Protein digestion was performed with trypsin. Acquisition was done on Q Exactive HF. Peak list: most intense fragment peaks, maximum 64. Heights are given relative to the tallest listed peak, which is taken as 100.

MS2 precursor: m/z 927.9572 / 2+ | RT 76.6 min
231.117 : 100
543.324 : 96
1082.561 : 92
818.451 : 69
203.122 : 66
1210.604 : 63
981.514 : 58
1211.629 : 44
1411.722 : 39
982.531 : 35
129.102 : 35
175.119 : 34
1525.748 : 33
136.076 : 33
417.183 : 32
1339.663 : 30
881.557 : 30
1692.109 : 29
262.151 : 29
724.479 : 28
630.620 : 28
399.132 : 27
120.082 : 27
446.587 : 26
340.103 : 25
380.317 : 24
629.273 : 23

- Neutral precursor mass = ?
  1853.900 Da, found by subtracting 1.00728 from the m/z and multiplying the difference by 2.

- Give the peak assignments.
  175.119 [y1], 262.151 [y2], 543.324 [y5], 818.451 [y7], 981.514 [y8], 1082.561 [y9], 1339.663 [y11], 231.117 [b2], 203.122 [a2], 417.183 [int MVDA], 120.082 [immonium F], 136.076 [immonium Y]

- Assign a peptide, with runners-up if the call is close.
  {"VMVDAEQTYFQPAISR": 0.99}

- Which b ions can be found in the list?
  b2.